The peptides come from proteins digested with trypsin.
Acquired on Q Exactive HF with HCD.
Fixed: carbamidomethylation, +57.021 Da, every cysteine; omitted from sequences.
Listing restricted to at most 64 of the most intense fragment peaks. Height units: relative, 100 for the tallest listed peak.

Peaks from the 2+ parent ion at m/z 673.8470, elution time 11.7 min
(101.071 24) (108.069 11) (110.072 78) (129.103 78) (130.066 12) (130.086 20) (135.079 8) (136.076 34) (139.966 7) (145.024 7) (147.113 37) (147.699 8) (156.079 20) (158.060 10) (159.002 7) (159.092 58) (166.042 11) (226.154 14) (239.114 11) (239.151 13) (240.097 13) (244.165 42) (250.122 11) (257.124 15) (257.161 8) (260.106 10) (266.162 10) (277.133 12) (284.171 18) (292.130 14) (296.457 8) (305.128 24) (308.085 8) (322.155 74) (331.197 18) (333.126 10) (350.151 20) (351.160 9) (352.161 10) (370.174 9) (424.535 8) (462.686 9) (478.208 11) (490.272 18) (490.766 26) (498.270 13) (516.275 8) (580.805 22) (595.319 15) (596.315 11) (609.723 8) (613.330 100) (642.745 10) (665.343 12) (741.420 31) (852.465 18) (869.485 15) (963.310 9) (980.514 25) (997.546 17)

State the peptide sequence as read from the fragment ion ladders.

Precursor: m/z 673.8470; charge: 2+; neutral mass: 1345.679 Da.

y fragments, read from the C-terminus, starting with one water and one proton (19.018):
y1 147.113: +128.095 = K
y2 244.165: +97.052 = P
y3 331.197: +87.032 = S
y5 516.275: +185.078 = possibly A + N, or G + Q (order not shown)
y6 613.330: +97.055 = P
y7 741.420: +128.090 = K
y8 869.485: +128.065 = Q
y9 997.546: +128.061 = Q
Whole peptide (MH+) minus the last y ion: 349.14 = possibly W + Y (order not shown)

b series from the N-terminal end, starting value H+ (1.007):
b2 350.151: +349.144 = possibly W + Y (order not shown)
b3 478.208: +128.057 = Q

The steps fix {349.144}QQKP{185.078}SPK, where a mass stands for residues that they leave open.

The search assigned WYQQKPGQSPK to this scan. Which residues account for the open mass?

WY weighs 349.143, for the gap of 349.144.
GQ weighs 185.080, for the gap of 185.078.
The whole peptide comes to 1345.678 Da, against 1345.679 measured.

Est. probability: 99%
Labelled peaks: 101.071 = immonium Q | 129.103 = y1-H2O+ | 130.086 = y1-NH3+ | 136.076 = immonium Y | 147.113 = y1+ | 159.092 = immonium W | 226.154 = y2-H2O+ | 244.165 = y2+ | 257.124 = internal-QQ | 257.161 = internal-QK | 292.130 = internal-YQ | 322.155 = a2+ | 331.197 = y3+ | 350.151 = b2+ | 370.174 = internal-PGQS | 478.208 = b3+ | 490.272 = y9-H2O++ | 490.766 = y9-NH3++ | 498.270 = y5-H2O+ | 516.275 = y5+ | 580.805 = y10++ | 595.319 = y6-H2O+ | 613.330 = y6+ | 741.420 = y7+ | 869.485 = y8+ | 980.514 = y9-NH3+ | 997.546 = y9+